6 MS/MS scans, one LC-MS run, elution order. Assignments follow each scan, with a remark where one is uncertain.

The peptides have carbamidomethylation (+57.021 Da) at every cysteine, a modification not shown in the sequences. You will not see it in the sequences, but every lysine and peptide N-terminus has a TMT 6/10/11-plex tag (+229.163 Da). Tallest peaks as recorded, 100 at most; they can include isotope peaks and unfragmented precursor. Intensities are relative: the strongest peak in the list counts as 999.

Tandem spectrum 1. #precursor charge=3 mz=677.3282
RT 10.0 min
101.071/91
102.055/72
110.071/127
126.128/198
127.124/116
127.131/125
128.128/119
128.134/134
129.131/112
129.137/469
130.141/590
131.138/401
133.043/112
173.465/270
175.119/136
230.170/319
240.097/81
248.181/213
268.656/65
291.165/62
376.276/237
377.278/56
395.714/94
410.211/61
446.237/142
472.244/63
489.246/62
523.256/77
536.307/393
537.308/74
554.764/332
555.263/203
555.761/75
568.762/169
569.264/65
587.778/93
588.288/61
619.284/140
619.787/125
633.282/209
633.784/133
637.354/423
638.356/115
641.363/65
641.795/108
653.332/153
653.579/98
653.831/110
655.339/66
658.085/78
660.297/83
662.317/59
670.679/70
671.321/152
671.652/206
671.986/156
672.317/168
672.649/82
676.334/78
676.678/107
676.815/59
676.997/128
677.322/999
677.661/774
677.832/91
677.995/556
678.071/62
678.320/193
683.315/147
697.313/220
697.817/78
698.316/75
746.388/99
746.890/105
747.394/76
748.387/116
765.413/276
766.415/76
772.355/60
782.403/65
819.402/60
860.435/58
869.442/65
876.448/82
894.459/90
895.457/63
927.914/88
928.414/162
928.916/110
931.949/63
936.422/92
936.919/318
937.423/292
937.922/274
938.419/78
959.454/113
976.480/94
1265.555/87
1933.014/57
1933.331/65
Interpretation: RAGSGCTGCEQTCK
Estimated probability: 0.99
Not ruled out: none close
Mods: only the fixed ones; Monoisotopic mass: 2028.9545 Da; Cleavages seen: 6 of 13; Taxon: Chaetomium thermophilum; Order taken from the database: R1-G8
Assigned peaks:
* 376.28 = y1
* 536.31 = y2
* 268.66 = y2^2+
* 637.35 = y3
* 765.41 = y4
* 894.46 = y5
* 976.48 = b8
* 568.76 = b9^2+
* 1265.56 = b10
* 633.28 = b10^2+
* 697.31 = b11^2+
* 748.39 = y4-NH3
* 876.45 = y5-H2O
* 641.36 = b5-NH3
* 959.45 = b8-NH3
* 671.32 = parent-H2O^3+
* 671.65 = parent-NH3^3+
* 677.32 = parent^3+
* 101.07 = Imm-Q
* 102.06 = Imm-E
* 133.04 = Imm-C(cam)
* 230.17 = whole tag
* 126.13 = tag reporter
* 127.12 = tag reporter
* 127.13 = tag reporter
* 128.13 = tag reporter
* 128.13 = tag reporter
* 129.13 = tag reporter
* 129.14 = tag reporter
* 130.14 = tag reporter
* 131.14 = tag reporter
* 377.28 = y1 13C
* 537.31 = y2 13C
* 569.26 = b9^2+ 13C
* 633.78 = b10^2+ 13C
* 638.36 = y3 13C
* 671.99 = parent-NH3^3+ 13C
* 672.32 = parent-NH3^3+ 13C2
* 672.65 = parent-NH3^3+ 13C3
* 677.66 = parent^3+ 13C
* 678.00 = parent^3+ 13C2
* 697.82 = b11^2+ 13C
* 698.32 = b11^2+ 13C2
* 766.42 = y4 13C
* 895.46 = y5 13C

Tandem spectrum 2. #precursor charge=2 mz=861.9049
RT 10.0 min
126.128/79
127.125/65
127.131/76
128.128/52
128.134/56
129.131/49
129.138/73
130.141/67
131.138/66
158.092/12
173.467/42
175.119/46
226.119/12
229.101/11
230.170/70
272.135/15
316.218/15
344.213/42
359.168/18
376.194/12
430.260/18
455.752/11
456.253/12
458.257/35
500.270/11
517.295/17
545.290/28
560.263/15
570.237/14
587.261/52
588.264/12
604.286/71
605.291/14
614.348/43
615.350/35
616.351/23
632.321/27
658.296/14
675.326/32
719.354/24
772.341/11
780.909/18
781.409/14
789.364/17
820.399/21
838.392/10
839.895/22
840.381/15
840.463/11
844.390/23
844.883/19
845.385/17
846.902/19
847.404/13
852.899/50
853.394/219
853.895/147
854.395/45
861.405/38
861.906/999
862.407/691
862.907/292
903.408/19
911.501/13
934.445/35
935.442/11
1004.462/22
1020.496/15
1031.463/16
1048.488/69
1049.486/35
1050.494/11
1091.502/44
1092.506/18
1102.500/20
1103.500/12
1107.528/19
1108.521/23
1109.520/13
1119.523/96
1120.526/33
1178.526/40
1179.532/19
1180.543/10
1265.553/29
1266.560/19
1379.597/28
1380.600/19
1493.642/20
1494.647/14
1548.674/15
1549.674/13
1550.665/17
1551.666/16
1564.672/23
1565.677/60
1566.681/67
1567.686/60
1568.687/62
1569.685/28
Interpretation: NNSSSTNNAPMSNR
Estimated probability: 0.99
Not ruled out: none close
Mods: only the fixed ones; Monoisotopic mass: 1721.7954 Da; Cleavages seen: 11 of 13; Taxon: Chaetomium thermophilum; Order taken from the database: P10-M11, S12-N13
Assigned peaks:
* 175.12 = y1
* 376.19 = y3
* 604.29 = y5
* 675.33 = y6
* 789.36 = y7
* 903.41 = y8
* 1004.46 = y9
* 1178.53 = y11
* 1265.55 = y12
* 1379.60 = y13
* 344.21 = b1
* 458.26 = b2
* 545.29 = b3
* 632.32 = b4
* 719.35 = b5
* 820.40 = b6
* 934.45 = b7
* 1048.49 = b8
* 1119.52 = b9
* 158.09 = y1-NH3
* 272.14 = y2-NH3
* 359.17 = y3-NH3
* 587.26 = y5-NH3
* 658.30 = y6-NH3
* 772.34 = y7-NH3
* 1031.46 = b8-NH3
* 1102.50 = b9-NH3
* 316.22 = a1
* 430.26 = a2
* 517.30 = a3
* 1020.50 = a8
* 852.90 = parent-H2O^2+
* 853.39 = parent-NH3^2+
* 861.91 = parent^2+
* 229.10 = int. PM
* 230.17 = whole tag
* 126.13 = tag reporter
* 127.13 = tag reporter
* 127.13 = tag reporter
* 128.13 = tag reporter
* 128.13 = tag reporter
* 129.13 = tag reporter
* 129.14 = tag reporter
* 130.14 = tag reporter
* 131.14 = tag reporter
* 588.26 = y5-NH3 13C
* 605.29 = y5 13C
* 853.90 = parent-NH3^2+ 13C
* 854.40 = parent-NH3^2+ 13C2
* 862.41 = parent^2+ 13C
* 862.91 = parent^2+ 13C2
* 935.44 = b7 13C
* 1049.49 = b8 13C
* 1050.49 = b8 13C2
* 1103.50 = b9-NH3 13C
* 1120.53 = b9 13C
* 1179.53 = y11 13C
* 1180.54 = y11 13C2
* 1266.56 = y12 13C
* 1380.60 = y13 13C

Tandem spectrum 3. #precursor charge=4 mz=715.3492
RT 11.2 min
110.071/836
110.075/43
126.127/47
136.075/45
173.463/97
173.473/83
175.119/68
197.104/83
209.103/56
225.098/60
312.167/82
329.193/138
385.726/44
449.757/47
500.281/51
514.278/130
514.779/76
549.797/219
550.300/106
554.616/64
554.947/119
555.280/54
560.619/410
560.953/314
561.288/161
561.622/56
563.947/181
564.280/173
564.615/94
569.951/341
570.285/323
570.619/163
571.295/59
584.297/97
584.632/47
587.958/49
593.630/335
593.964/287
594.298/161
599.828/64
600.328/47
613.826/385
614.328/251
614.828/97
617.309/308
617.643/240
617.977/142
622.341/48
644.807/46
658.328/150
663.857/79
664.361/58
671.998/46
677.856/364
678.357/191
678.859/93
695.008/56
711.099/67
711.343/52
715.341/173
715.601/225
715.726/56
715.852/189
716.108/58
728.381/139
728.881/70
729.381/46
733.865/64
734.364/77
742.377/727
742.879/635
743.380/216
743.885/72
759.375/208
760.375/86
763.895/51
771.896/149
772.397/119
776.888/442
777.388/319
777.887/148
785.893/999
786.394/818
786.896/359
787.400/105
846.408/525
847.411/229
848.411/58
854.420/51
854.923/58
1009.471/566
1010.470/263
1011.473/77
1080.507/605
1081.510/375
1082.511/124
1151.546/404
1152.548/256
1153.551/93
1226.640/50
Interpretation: RQQQQEAQQESHAAYSTSNQPGR
Estimated probability: 0.99
Not ruled out: none close
Mods: only the fixed ones; Monoisotopic mass: 2857.3654 Da; Cleavages seen: 16 of 22; Taxon: Chaetomium thermophilum; Order taken from the database: R1-Q4, S18-Q20, P21-G22
Assigned peaks:
* 175.12 = y1
* 329.19 = y3
* 658.33 = y6
* 759.38 = y7
* 846.41 = y8
* 1009.47 = y9
* 1080.51 = y10
* 1151.55 = y11
* 644.81 = y12^2+
* 385.73 = b4^2+
* 449.76 = b5^2+
* 514.28 = b6^2+
* 549.80 = b7^2+
* 1226.64 = b8
* 613.83 = b8^2+
* 677.86 = b9^2+
* 742.38 = b10^2+
* 785.89 = b11^2+
* 854.42 = b12^2+
* 569.95 = b12^3+
* 593.63 = b13^3+
* 617.31 = b14^3+
* 734.36 = b17^3+
* 312.17 = y3-NH3
* 733.87 = b10-NH3^2+
* 776.89 = b11-H2O^2+
* 711.10 = parent-NH3^4+
* 197.10 = int. SH-CO
* 209.10 = int. HA
* 225.10 = int. SH
* 110.07 = Imm-H
* 136.08 = Imm-Y
* 126.13 = tag reporter
* 514.78 = b6^2+ 13C
* 550.30 = b7^2+ 13C
* 570.29 = b12^3+ 13C
* 570.62 = b12^3+ 13C2
* 593.96 = b13^3+ 13C
* 594.30 = b13^3+ 13C2
* 614.33 = b8^2+ 13C
* 614.83 = b8^2+ 13C2
* 617.64 = b14^3+ 13C
* 617.98 = b14^3+ 13C2
* 678.36 = b9^2+ 13C
* 678.86 = b9^2+ 13C2
* 711.34 = parent-NH3^4+ 13C
* 742.88 = b10^2+ 13C
* 743.38 = b10^2+ 13C2
* 743.89 = b10^2+ 13C3
* 760.38 = y7 13C
* 777.39 = b11-H2O^2+ 13C
* 777.89 = b11-H2O^2+ 13C2
* 786.39 = b11^2+ 13C
* 786.90 = b11^2+ 13C2
* 787.40 = b11^2+ 13C3
* 847.41 = y8 13C
* 848.41 = y8 13C2
* 854.92 = b12^2+ 13C
* 1010.47 = y9 13C
* 1011.47 = y9 13C2
* 1081.51 = y10 13C
* 1082.51 = y10 13C2
* 1152.55 = y11 13C
* 1153.55 = y11 13C2

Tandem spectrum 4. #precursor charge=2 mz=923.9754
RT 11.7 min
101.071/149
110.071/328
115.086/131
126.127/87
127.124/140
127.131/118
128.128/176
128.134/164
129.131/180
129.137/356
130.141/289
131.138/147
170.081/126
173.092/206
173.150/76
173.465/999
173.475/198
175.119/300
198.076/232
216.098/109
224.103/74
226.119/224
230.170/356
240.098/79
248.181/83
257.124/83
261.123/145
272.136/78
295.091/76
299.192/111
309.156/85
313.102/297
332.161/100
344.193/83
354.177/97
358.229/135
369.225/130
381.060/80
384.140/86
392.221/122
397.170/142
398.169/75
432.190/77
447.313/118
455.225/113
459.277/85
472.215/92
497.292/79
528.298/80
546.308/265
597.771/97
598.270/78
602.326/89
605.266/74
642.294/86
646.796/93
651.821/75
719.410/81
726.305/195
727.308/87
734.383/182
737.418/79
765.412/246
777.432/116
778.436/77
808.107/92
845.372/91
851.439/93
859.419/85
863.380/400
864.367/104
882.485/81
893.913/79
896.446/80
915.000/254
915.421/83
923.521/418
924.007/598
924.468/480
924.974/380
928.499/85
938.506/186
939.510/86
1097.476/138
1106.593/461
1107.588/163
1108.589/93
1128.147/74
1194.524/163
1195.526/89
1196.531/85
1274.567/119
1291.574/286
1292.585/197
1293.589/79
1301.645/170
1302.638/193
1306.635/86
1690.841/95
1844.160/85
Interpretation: QTSPPSTANTSTAAQR
Estimated probability: 0.90
Not ruled out: none close
Mods: only the fixed ones; Monoisotopic mass: 1845.9384 Da; Cleavages seen: 7 of 15; Taxon: Chaetomium thermophilum; Order taken from the database: P4-T7, A8-N9, T10-S11, T12-Q15
Assigned peaks:
* 175.12 = y1
* 734.38 = y7
* 358.23 = b1
* 459.28 = b2
* 546.31 = b3
* 928.50 = b7
* 1301.65 = b11
* 528.30 = b3-H2O
* 101.07 = Imm-Q
* 230.17 = whole tag
* 126.13 = tag reporter
* 127.12 = tag reporter
* 127.13 = tag reporter
* 128.13 = tag reporter
* 128.13 = tag reporter
* 129.13 = tag reporter
* 129.14 = tag reporter
* 130.14 = tag reporter
* 131.14 = tag reporter
* 1302.64 = b11 13C

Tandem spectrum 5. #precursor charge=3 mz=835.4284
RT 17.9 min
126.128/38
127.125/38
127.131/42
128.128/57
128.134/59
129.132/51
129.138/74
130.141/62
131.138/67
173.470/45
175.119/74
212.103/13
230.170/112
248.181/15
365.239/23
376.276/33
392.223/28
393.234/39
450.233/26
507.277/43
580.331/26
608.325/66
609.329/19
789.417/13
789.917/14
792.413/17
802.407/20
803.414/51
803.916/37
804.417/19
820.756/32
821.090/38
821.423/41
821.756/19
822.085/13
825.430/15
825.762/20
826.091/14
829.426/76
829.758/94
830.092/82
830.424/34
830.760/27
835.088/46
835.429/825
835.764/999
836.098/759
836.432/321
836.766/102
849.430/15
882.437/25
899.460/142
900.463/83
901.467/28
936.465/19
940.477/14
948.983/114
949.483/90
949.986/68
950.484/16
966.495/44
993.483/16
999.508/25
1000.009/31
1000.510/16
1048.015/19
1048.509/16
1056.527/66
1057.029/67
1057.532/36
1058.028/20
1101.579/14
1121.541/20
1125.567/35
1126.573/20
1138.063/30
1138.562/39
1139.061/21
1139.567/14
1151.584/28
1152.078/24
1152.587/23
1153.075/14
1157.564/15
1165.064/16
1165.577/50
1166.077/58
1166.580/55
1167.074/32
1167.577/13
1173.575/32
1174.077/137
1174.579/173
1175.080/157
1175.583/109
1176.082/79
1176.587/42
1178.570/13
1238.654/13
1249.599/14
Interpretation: YNTPSGSGQQISRPPSGLSGER
Estimated probability: 0.99
Not ruled out: none close
Mods: only the fixed ones; Monoisotopic mass: 2503.2618 Da; Cleavages seen: 12 of 21; Taxon: Chaetomium thermophilum; Order taken from the database: P4-S5, I11-R13, P15-E21
Assigned peaks:
* 175.12 = y1
* 802.41 = y8
* 899.46 = y9
* 450.23 = y9^2+
* 948.98 = y19^2+
* 999.51 = y20^2+
* 1056.53 = y21^2+
* 393.23 = b1
* 507.28 = b2
* 608.33 = b3
* 792.41 = b5
* 849.43 = b6
* 936.47 = b7
* 993.48 = b8
* 1121.54 = b9
* 1249.60 = b10
* 803.41 = b13^2+
* 1165.58 = b21^2+
* 882.44 = y9-NH3
* 1125.57 = y11-NH3
* 1238.65 = y12-NH3
* 1048.02 = y21-NH3^2+
* 365.24 = a1
* 580.33 = a3
* 829.43 = parent-H2O^3+
* 835.43 = parent^3+
* 230.17 = whole tag
* 126.13 = tag reporter
* 127.13 = tag reporter
* 127.13 = tag reporter
* 128.13 = tag reporter
* 128.13 = tag reporter
* 129.13 = tag reporter
* 129.14 = tag reporter
* 130.14 = tag reporter
* 131.14 = tag reporter
* 609.33 = b3 13C
* 803.92 = b13^2+ 13C
* 804.42 = b13^2+ 13C2
* 829.76 = parent-H2O^3+ 13C
* 830.09 = parent-H2O^3+ 13C2
* 830.42 = parent-H2O^3+ 13C3
* 835.76 = parent^3+ 13C
* 836.10 = parent^3+ 13C2
* 836.43 = parent^3+ 13C3
* 900.46 = y9 13C
* 901.47 = y9 13C2
* 949.48 = y19^2+ 13C
* 949.99 = y19^2+ 13C2
* 950.48 = y19^2+ 13C3
* 1000.01 = y20^2+ 13C
* 1000.51 = y20^2+ 13C2
* 1048.51 = y21-NH3^2+ 13C
* 1057.03 = y21^2+ 13C
* 1057.53 = y21^2+ 13C2
* 1058.03 = y21^2+ 13C3
* 1126.57 = y11-NH3 13C
* 1166.08 = b21^2+ 13C
* 1166.58 = b21^2+ 13C2
* 1167.07 = b21^2+ 13C3

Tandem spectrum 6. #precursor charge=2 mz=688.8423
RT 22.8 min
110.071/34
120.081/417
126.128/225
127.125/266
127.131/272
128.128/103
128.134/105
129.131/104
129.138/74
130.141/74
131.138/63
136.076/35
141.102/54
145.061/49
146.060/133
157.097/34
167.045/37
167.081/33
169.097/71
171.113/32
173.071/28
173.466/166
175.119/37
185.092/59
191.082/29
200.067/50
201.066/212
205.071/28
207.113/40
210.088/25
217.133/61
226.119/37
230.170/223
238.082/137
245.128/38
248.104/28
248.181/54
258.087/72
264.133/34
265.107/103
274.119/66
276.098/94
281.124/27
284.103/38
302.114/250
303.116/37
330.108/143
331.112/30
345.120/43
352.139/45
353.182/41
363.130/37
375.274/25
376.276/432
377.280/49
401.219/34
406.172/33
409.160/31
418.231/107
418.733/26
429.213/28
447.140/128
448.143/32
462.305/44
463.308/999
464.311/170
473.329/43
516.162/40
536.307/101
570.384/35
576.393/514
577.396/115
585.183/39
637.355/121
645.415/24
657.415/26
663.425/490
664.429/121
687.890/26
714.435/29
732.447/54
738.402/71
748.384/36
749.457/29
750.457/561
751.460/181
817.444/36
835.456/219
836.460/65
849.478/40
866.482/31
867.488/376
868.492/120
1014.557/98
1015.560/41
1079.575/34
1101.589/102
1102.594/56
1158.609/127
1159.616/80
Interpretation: no peptide assigned

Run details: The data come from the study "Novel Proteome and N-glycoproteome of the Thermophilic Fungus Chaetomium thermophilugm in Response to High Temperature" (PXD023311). Derived from Thermochaetoides thermophila. Recorded for this sample: strain: CGMCC 3.17990; material: mycelium; medium: CCM medium; time: 3 days growth; temperature: 30, 50 and 55 °C mixed in one TMT set; fraction: 3. Protease: trypsin. Instrument used: Q Exactive Plus. Fragmentation used: HCD.